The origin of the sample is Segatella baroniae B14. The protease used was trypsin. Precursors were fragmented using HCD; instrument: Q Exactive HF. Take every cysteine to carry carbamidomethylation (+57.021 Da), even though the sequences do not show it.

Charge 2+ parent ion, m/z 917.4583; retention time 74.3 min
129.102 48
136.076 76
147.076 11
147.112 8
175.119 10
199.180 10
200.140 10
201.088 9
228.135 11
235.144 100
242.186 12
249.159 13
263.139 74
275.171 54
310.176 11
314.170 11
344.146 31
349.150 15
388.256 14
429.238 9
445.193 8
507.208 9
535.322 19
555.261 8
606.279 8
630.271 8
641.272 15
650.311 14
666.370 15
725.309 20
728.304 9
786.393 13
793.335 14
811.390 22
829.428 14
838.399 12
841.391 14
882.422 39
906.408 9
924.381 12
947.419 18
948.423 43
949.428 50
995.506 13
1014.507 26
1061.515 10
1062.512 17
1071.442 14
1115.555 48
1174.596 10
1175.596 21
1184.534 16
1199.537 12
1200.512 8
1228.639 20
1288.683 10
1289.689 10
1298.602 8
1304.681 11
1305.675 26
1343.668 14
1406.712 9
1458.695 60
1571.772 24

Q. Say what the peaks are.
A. y1 +Q (147.076); y2 +K (275.171); y3 +I (388.256); y4 +F (535.322); y5 +M (666.370); y6 +Y (829.428); y8 +GQ (1014.507); y9 +T (1115.555); y10 +I (1228.639); y11 +D (1343.668); y12 +N[Deamidated] (1458.695); y13 +L (1571.772); y13++ (786.393); b2 +VY (263.139); b5 +LN[Deamidated]D (606.279); a2 (235.144); internal IK (242.186); internal LN[Deamidated]D (344.146); internal GQY (349.150); internal N[Deamidated]DIT (445.193); internal YLN[Deamidated]D (507.208); internal YMFI (555.261); imm(Y) (136.076)

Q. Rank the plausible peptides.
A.
#1 VYLN[Deamidated]DITGQYMFIKQ (99%)

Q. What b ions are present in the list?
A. b2 and b5.

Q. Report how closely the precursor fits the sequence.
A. Calculated m/z 917.4582 implies an error of +0.1 ppm.

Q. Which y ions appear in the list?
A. y1, y2, y3, y4, y5, y6, y8, y9, y10, y11, y12 and y13.

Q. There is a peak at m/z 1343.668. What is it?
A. The peak at m/z 1343.668 is assigned to y11, which represents the last 11 residues (DITGQYMFIKQ), charge 1+.